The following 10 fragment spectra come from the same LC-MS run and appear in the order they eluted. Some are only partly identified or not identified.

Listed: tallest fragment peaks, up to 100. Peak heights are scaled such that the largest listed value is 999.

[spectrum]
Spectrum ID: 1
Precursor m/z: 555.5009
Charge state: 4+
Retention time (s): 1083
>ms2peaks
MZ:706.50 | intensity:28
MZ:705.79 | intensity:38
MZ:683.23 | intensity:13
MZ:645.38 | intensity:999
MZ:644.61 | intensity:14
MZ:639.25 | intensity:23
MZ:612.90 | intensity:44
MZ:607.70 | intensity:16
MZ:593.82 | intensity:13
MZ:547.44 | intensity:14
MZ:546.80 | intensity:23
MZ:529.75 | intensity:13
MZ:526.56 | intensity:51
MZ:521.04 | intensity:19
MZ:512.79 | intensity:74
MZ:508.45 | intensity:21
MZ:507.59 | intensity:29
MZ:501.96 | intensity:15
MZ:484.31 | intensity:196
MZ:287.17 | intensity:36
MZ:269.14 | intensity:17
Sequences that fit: unidentified
Neutral mass: 2217.974 Da

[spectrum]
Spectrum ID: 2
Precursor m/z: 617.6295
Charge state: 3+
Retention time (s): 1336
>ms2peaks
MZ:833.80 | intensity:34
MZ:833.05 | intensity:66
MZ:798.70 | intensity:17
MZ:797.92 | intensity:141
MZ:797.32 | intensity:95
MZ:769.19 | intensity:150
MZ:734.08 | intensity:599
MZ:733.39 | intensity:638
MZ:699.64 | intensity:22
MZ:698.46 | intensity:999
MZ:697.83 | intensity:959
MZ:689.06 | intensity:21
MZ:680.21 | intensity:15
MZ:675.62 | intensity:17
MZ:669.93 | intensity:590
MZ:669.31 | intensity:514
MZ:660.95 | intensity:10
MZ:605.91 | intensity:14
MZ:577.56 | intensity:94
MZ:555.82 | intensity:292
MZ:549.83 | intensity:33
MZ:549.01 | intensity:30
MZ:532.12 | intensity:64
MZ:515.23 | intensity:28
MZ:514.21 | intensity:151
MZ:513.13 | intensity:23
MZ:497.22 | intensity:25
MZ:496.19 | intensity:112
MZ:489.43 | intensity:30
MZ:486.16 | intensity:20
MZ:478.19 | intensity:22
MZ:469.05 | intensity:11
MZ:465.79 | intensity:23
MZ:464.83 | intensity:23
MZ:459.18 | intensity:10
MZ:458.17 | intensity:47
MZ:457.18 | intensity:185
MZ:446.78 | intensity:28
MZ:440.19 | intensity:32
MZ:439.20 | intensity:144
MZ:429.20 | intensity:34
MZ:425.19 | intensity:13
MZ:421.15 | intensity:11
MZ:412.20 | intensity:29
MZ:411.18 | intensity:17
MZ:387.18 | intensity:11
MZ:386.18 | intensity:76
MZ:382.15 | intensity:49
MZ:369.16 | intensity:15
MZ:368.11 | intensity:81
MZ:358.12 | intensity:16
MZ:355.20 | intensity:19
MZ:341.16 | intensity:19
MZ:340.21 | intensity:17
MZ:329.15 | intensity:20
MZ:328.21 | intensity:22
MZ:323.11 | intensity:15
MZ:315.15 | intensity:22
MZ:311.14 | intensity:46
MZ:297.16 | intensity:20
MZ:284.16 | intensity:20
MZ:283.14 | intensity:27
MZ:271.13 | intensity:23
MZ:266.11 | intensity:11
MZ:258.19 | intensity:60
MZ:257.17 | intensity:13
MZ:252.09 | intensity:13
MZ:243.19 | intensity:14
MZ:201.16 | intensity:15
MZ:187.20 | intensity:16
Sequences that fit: {"GEAGAAGPSGPAGPRGSP[Oxidation]GER": "40%", "GEAGAAGPSGPAGP[Oxidation]RGSPGER": "10%"}
Neutral mass: 1849.867 Da
Matched peaks under the best match: {"549.01": "y11++", "577.56": "y12++", "669.31": "y14++", "697.83": "y15++", "733.39": "y16++", "769.19": "y17++", "797.32": "y18++", "833.05": "y19++", "555.82": "y19+++", "258.19": "b3", "315.15": "b4", "386.18": "b5", "457.18": "b6", "514.21": "b7", "368.11": "b5-H2O", "439.20": "b6-H2O", "496.19": "b7-H2O", "369.16": "b5-H2O iso1", "387.18": "b5 iso1", "440.19": "b6-H2O iso1", "458.17": "b6 iso1", "497.22": "b7-H2O iso1", "515.23": "b7 iso1"}

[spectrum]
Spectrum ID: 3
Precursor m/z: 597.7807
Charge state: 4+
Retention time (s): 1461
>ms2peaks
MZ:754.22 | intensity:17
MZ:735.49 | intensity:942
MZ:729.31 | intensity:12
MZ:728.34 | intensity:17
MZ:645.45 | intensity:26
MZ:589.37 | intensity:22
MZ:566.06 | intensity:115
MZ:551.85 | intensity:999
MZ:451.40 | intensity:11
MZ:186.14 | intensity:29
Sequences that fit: {"GQP[Oxidation]GVM[Oxidation]GFP[Oxidation]GPKGNDGAP[Oxidation]GKNGER": "30%"}
Neutral mass: 2387.094 Da
Matched peaks: {"566.06": "y11++", "735.49": "y15++", "645.45": "y19+++", "186.14": "b2"}

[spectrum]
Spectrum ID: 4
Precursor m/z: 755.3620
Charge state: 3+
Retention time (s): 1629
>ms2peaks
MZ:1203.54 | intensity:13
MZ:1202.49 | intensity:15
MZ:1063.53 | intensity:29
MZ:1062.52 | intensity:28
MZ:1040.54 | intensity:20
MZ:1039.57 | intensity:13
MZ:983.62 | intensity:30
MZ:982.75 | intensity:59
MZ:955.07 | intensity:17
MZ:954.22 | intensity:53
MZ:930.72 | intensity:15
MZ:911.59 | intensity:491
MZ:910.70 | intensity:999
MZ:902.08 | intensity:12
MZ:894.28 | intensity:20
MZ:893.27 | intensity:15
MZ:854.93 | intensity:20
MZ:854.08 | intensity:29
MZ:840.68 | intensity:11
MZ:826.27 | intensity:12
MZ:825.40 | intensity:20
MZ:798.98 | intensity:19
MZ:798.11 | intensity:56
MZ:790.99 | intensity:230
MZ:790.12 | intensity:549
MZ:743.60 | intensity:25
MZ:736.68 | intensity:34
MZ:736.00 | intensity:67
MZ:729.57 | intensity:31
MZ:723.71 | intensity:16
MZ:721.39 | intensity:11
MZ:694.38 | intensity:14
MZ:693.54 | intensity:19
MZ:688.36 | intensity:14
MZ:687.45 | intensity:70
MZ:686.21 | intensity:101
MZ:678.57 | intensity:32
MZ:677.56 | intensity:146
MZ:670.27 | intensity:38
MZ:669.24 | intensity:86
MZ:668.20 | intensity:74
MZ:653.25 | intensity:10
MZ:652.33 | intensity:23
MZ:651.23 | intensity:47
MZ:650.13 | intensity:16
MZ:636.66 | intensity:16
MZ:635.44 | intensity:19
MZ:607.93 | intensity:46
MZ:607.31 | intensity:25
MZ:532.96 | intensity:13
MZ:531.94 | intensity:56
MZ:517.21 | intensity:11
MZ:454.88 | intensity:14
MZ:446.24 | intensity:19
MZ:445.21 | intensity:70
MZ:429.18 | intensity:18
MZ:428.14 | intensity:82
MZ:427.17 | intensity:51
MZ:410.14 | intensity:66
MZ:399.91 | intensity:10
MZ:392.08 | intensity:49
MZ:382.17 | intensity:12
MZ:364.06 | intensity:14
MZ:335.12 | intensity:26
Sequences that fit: {"GENGSP[Oxidation]GAPGAPGHPGPP[Oxidation]GPVGPSGK": "25%", "GENGSP[Oxidation]GAPGAPGHPGPPGPVGP[Oxidation]SGK": "10%"}
Neutral mass: 2263.064 Da
Matched peaks under the best match: {"1062.52": "y12", "531.94": "y12++", "677.56": "y15++", "790.12": "y18++", "825.40": "y19++", "854.08": "y20++", "954.22": "y22++", "982.75": "y23++", "686.21": "b8", "669.24": "b8-NH3", "894.28": "b11-NH3", "428.14": "b5-NH3 or y5-NH3", "910.70": "y21++ or b21++", "670.27": "b8-NH3 iso1"}

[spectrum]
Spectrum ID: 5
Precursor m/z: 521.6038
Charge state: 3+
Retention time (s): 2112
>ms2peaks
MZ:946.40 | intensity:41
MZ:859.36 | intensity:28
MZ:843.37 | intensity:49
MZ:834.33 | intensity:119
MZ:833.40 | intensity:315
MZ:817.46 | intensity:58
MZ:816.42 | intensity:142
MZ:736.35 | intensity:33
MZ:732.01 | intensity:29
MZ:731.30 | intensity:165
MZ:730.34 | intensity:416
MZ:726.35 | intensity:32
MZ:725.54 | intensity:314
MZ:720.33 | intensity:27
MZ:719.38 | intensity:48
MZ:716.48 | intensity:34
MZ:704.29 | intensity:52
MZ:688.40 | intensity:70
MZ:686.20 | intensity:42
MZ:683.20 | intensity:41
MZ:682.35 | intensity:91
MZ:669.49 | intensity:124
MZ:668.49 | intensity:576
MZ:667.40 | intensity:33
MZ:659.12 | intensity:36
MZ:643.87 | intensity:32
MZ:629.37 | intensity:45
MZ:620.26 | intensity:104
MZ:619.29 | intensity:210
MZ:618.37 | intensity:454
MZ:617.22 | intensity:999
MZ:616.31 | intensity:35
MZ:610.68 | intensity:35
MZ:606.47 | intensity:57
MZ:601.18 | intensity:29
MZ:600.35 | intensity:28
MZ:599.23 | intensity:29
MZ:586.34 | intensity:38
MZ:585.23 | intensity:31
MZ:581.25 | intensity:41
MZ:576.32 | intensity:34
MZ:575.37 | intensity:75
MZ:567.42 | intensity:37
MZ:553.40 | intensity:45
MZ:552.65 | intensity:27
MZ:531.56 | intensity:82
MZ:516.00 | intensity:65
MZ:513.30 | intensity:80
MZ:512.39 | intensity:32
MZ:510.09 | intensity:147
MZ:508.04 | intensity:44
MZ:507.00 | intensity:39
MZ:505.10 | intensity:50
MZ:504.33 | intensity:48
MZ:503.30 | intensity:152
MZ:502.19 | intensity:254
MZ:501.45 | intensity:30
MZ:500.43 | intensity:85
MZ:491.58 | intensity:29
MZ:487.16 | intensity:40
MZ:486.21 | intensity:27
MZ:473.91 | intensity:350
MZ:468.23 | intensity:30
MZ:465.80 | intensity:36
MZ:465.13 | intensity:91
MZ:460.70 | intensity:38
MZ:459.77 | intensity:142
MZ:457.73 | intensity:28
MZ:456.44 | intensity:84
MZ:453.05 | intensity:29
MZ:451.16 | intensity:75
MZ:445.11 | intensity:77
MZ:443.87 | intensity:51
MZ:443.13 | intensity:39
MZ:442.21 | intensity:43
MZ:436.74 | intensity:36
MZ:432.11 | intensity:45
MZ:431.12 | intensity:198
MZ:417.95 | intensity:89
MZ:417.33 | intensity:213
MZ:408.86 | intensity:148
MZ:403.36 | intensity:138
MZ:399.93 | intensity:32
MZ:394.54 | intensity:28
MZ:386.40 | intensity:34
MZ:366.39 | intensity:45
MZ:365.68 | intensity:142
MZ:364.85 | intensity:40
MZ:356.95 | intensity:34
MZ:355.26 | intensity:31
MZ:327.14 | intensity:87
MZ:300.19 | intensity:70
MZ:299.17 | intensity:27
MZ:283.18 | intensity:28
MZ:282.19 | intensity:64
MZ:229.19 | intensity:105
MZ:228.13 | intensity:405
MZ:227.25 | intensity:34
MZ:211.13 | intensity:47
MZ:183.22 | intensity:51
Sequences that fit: {"LNVK[Label:13C(6)]NEELDAMM[Oxidation]K[Label:13C(6)]": "98%"}
Monoisotopic mass: 1561.7883 Da; Error: +0.8 ppm; Matched intensity: 58%; Cleavages seen: 10 of 12; Neutral mass: 1561.790 Da
Matched peaks: {"300.19": "y2", "431.12": "y3", "502.19": "y4", "617.22": "y5", "730.34": "y6", "365.68": "y6++", "859.36": "y7", "668.49": "y11++", "725.54": "y12++", "228.13": "b2", "327.14": "b3", "575.37": "b5", "704.29": "b6", "833.40": "b7", "417.33": "b7++", "946.40": "b8", "473.91": "b8++", "531.56": "b9++", "599.23": "y5-H2O", "816.42": "b7-NH3", "299.17": "a3", "432.11": "y3 iso1", "576.32": "b5 iso1", "618.37": "y5 iso1", "731.30": "y6 iso1", "817.46": "b7-NH3 iso1", "834.33": "b7 iso1"}

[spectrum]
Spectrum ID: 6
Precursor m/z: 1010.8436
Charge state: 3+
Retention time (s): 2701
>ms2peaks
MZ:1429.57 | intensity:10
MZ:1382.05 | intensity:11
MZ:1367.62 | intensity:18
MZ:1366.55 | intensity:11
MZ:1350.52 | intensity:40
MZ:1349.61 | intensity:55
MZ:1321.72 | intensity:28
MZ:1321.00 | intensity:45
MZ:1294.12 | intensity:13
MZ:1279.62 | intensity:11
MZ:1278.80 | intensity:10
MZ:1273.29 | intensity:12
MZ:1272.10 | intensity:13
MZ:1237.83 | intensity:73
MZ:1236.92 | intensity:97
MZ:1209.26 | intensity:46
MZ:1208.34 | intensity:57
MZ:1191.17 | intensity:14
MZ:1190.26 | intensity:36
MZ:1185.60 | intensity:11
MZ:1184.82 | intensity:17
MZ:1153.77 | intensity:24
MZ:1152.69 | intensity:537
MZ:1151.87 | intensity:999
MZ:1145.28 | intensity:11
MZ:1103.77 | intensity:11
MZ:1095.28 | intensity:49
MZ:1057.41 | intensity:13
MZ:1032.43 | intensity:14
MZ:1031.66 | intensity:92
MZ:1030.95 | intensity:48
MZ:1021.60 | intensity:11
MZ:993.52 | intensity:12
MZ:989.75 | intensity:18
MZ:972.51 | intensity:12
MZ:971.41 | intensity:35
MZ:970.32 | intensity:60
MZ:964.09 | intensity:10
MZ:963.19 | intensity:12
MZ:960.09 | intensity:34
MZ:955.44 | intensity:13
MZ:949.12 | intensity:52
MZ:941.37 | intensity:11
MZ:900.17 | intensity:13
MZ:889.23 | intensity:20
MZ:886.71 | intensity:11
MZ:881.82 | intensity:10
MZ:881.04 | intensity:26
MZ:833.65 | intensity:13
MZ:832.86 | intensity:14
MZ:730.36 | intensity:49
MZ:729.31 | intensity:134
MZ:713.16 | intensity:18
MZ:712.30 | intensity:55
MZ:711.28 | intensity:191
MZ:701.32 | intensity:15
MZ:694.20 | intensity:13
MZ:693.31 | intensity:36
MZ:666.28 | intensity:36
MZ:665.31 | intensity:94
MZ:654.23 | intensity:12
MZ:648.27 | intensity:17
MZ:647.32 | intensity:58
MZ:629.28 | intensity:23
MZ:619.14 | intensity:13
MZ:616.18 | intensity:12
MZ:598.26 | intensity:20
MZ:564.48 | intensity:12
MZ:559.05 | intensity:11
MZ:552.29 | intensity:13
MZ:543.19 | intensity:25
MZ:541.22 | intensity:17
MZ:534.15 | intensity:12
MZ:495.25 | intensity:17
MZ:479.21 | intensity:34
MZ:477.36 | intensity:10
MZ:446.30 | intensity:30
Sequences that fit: {"GEM[Oxidation]GPAGIP[Oxidation]GAP[Oxidation]GLIGARGPP[Oxidation]GPAGTNGIP[Oxidation]GTR": "30%"}
Neutral mass: 3029.509 Da
Matched peaks: {"446.30": "y4", "1030.95": "y22++", "1095.28": "y24++", "1151.87": "y25++", "1321.00": "y29++", "729.31": "b8", "970.32": "b11", "711.28": "b8-H2O", "1236.92": "y27++ or b28++", "712.30": "b8-H2O iso1", "971.41": "b11 iso1"}

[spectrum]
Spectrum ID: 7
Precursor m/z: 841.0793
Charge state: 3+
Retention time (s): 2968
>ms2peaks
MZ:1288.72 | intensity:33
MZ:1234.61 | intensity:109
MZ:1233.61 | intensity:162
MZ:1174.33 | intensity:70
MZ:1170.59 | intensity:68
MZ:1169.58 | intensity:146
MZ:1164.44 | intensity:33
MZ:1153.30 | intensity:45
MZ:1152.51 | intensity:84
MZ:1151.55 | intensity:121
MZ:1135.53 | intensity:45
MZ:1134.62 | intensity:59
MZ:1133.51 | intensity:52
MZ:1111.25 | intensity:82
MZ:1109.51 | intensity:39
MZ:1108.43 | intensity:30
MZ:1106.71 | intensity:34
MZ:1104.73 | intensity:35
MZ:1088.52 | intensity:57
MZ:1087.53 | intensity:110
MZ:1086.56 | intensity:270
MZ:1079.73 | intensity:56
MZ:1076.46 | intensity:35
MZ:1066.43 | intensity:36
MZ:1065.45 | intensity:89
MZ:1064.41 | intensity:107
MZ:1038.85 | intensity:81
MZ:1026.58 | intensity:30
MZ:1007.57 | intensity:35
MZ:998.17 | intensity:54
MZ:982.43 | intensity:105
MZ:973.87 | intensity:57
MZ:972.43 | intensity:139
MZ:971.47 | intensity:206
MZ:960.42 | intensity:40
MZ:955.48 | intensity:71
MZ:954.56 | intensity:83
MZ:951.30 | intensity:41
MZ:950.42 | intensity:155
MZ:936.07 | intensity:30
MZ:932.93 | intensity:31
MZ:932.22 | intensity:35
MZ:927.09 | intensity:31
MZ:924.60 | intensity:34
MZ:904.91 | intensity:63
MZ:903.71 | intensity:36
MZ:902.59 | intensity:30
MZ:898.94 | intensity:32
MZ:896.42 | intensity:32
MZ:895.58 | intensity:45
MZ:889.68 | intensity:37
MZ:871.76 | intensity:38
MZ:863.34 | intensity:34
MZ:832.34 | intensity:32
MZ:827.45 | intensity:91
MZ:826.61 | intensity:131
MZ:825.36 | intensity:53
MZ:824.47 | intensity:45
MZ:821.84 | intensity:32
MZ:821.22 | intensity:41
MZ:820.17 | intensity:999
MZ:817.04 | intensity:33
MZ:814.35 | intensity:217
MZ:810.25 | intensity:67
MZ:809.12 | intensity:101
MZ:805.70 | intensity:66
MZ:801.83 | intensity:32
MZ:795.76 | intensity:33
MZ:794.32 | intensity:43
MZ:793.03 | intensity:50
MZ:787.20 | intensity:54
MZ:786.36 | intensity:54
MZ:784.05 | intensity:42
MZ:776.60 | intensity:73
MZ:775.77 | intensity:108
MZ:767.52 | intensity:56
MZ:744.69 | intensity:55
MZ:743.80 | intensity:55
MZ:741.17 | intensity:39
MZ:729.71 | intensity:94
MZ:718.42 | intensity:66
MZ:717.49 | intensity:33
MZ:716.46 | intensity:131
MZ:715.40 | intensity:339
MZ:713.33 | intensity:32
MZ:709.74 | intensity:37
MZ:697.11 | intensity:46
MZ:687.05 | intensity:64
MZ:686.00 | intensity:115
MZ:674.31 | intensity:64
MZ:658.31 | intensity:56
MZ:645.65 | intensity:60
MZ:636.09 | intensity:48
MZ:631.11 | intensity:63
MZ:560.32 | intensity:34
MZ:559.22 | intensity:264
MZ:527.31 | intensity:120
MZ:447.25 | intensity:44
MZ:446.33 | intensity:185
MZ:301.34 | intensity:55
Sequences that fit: {"[Carbamyl]-TRPEFYLNSHM[Oxidation]DQQGVISAIR": "80%"}
Neutral mass: 2520.216 Da
Matched peaks: {"446.33": "y4", "559.22": "y5", "658.31": "y6", "715.40": "y7", "971.47": "y9", "1086.56": "y10", "1233.61": "y11", "686.00": "y12++", "729.71": "y13++", "786.36": "y14++", "1111.25": "y19++", "527.31": "b4", "674.31": "b5", "950.42": "b7", "1064.41": "b8", "1151.55": "b9", "775.77": "b12++", "982.43": "b16++", "1038.85": "b17++", "954.56": "y9-NH3", "1133.51": "b9-H2O", "447.25": "y4 iso1", "560.32": "y5 iso1", "716.46": "y7 iso1", "951.30": "b7 iso1", "972.43": "y9 iso1", "1065.45": "b8 iso1", "1087.53": "y10 iso1", "1152.51": "b9 iso1", "1234.61": "y11 iso1"}

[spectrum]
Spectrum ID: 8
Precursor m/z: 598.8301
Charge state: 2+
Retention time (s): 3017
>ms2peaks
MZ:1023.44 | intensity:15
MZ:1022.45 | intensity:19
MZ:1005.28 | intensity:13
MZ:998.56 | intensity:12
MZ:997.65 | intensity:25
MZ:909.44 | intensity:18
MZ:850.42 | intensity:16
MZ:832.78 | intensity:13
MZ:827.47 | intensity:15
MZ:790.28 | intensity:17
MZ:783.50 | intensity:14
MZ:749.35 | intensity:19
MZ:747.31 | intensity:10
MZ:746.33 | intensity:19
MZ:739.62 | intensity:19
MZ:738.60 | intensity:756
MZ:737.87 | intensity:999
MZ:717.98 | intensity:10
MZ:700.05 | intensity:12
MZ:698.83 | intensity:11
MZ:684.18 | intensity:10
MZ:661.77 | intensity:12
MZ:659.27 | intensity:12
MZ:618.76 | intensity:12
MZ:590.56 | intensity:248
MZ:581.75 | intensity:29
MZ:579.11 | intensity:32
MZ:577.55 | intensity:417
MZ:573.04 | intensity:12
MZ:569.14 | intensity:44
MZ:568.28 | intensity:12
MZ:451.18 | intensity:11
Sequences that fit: {"[Carbamyl]-RFTGLQYLR": "35%"}
Neutral mass: 1195.646 Da
Matched peaks: {"579.11": "y4", "997.65": "y8", "590.56": "parent-NH3++", "998.56": "y8 iso1"}

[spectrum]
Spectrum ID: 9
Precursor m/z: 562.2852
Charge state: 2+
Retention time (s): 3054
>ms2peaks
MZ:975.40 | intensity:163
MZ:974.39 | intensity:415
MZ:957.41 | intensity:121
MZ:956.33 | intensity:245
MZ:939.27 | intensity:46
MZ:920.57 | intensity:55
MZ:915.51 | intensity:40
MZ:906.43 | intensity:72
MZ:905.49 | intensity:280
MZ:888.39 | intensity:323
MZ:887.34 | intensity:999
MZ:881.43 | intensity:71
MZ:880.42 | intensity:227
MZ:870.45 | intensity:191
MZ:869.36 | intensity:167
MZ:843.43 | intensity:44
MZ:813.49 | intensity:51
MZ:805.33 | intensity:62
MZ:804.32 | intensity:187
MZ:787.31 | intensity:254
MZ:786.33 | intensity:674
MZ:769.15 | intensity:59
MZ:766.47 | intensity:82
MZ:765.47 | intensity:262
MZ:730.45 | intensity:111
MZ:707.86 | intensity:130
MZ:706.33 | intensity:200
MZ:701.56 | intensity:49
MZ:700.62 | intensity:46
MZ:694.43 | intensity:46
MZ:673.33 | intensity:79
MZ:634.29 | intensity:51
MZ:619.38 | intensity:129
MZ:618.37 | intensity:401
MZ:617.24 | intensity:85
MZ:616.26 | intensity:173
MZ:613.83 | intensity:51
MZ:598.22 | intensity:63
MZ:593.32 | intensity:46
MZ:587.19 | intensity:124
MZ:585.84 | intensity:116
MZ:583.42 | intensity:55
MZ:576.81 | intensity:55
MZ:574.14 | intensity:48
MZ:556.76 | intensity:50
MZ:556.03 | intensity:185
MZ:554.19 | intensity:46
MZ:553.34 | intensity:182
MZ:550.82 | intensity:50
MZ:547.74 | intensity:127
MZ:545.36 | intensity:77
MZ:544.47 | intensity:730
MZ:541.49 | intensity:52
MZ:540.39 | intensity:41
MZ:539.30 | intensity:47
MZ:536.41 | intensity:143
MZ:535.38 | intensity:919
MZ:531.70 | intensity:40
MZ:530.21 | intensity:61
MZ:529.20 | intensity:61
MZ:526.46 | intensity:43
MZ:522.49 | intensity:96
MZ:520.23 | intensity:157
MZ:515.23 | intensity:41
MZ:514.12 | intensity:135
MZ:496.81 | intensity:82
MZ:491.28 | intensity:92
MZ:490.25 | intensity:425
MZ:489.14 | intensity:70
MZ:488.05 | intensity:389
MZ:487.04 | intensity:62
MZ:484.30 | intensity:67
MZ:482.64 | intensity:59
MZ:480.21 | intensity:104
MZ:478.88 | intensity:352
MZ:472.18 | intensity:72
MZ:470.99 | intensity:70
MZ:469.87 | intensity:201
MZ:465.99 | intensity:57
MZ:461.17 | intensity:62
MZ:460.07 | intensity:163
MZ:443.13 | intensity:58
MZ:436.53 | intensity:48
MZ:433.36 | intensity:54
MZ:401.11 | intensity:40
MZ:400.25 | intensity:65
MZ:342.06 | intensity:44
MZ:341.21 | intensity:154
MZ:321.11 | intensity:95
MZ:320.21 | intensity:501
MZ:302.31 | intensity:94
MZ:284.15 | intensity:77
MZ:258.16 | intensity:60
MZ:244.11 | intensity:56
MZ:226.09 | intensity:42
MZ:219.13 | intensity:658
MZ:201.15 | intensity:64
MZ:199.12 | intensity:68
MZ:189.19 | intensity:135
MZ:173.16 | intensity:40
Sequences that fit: {"ENDFKGLTSL": "99%"}
Monoisotopic mass: 1122.5557 Da; Error: +0.1 ppm; Matched intensity: 44%; Cleavages seen: 7 of 9; Neutral mass: 1122.556 Da; Cleavage: one end was not made by the enzyme
Matched peaks: {"219.13": "y2", "320.21": "y3", "433.36": "y4", "490.25": "y5", "618.37": "y6", "765.47": "y7", "880.42": "y8", "244.11": "b2", "634.29": "b5", "804.32": "b7", "905.49": "b8", "201.15": "y2-H2O", "472.18": "y5-H2O", "226.09": "b2-H2O", "616.26": "b5-H2O", "673.33": "b6-H2O", "786.33": "b7-H2O", "887.34": "b8-H2O", "974.39": "b9-H2O", "553.34": "parent-H2O++", "491.28": "y5 iso1", "619.38": "y6 iso1", "766.47": "y7 iso1", "805.33": "b7 iso1", "881.43": "y8 iso1", "888.39": "b8-H2O iso1", "906.43": "b8 iso1"}

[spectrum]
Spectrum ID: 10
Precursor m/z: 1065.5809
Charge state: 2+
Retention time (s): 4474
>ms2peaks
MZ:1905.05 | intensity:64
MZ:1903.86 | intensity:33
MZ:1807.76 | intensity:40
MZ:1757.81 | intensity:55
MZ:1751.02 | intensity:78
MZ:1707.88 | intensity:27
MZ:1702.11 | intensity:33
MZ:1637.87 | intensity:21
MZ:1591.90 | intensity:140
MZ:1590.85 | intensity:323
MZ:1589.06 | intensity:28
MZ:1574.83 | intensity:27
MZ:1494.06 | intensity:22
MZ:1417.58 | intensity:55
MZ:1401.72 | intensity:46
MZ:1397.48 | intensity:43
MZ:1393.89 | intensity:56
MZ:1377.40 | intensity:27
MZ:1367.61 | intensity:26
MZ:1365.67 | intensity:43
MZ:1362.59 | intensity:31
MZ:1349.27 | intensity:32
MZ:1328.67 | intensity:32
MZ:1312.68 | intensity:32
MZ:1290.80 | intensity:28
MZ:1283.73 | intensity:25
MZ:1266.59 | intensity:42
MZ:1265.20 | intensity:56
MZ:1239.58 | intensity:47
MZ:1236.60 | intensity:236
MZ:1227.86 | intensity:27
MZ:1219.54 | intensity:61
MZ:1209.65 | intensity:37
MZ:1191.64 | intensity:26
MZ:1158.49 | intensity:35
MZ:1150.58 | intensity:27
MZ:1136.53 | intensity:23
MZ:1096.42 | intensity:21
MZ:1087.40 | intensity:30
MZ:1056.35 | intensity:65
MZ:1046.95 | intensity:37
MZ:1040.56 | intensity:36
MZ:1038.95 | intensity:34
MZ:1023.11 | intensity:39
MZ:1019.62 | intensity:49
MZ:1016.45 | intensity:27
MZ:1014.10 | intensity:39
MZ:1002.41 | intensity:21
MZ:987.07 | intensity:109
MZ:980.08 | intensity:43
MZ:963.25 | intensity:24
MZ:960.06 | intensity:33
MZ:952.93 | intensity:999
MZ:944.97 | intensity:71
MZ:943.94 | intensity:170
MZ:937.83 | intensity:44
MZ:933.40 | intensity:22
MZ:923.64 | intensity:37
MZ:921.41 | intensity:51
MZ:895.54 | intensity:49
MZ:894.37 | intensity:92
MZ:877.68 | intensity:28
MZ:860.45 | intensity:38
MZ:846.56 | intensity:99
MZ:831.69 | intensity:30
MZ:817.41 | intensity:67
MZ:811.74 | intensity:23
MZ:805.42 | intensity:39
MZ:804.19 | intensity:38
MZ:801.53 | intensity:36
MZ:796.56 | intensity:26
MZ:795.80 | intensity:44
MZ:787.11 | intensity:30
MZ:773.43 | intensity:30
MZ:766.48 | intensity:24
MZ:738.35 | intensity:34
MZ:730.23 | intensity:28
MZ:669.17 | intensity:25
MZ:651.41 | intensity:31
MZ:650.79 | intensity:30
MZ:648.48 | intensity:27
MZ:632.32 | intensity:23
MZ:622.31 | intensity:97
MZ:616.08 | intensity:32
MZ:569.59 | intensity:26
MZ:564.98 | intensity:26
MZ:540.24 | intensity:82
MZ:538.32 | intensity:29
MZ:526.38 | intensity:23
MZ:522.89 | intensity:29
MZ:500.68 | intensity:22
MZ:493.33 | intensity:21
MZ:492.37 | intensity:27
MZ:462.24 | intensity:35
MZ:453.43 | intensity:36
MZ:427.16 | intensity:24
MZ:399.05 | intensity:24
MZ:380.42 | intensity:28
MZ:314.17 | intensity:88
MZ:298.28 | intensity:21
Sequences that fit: {"ILPDTPQEPFALWEILNK[Label:13C(6)]": "99%"}
Monoisotopic mass: 2129.1504 Da; Error: -1.5 ppm; Matched intensity: 45%; Cleavages seen: 8 of 17; Neutral mass: 2129.147 Da
Matched peaks: {"622.31": "y5", "921.41": "y7", "1236.60": "y10", "1365.67": "y11", "1590.85": "y13", "846.56": "y14++", "1903.86": "y16", "952.93": "y16++", "540.24": "b5", "894.37": "b8", "1209.65": "b11", "1637.87": "b14", "943.94": "y16-H2O++ or y16-NH3++", "895.54": "b8 iso1", "1591.90": "y13 iso1"}

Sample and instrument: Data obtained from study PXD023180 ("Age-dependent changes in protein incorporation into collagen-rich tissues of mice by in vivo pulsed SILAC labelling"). organism=Mus musculus. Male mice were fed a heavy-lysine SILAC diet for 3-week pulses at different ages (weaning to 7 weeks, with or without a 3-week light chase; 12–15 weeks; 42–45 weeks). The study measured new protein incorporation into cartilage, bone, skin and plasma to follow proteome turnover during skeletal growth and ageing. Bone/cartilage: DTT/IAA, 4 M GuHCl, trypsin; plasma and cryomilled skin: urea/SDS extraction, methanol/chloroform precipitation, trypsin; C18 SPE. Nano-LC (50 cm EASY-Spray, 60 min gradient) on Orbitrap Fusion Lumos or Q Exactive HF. Experimental condition: treatment: pulsed SILAC heavy lysine diet. Enzyme used for proteolysis: trypsin. These are CID spectra. Expect fragment mass errors of up to 0.5 m/z.